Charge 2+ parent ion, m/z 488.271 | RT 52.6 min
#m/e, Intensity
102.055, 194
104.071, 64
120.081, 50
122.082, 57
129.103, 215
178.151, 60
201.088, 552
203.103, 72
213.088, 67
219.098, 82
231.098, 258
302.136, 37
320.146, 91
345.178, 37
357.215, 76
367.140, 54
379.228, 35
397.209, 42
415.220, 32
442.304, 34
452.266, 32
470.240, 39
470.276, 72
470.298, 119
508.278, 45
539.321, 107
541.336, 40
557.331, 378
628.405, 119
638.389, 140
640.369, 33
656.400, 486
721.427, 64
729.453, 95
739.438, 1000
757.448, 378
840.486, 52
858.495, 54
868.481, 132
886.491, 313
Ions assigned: [(219.098, "y2"), (320.146, "y3"), (357.215, "b3"), (470.298, "b4"), (557.331, "b5"), (656.400, "b6"), (757.448, "b7"), (379.228, "b7 2+"), (886.491, "b8"), (201.088, "y2-H2O"), (302.136, "y3-H2O"), (539.321, "b5-H2O"), (638.389, "b6-H2O"), (739.438, "b7-H2O"), (868.481, "b8-H2O"), (442.304, "a4"), (628.405, "a6"), (729.453, "a7"), (858.495, "a8"), (203.103, "internal-TE-CO"), (213.088, "internal-TE-H2O"), (231.098, "internal-TE"), (415.220, "internal-DLSV"), (102.055, "imm E")]
Candidate peptides:
* KLDLSVTEA [99%]
Chemical formula: C42H74N10O16; Calculated monoisotopic mass: 974.5284 Da; Matched intensity: 84%; Bond coverage: 6 of 8; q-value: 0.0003

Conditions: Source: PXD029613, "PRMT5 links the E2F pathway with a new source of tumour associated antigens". The biological source of the sample is Homo sapiens. Recorded for this sample: strain: HCT116; material: colon cancer cells. Measurement was carried out with no protease digestion. Measured on Orbitrap Fusion Lumos.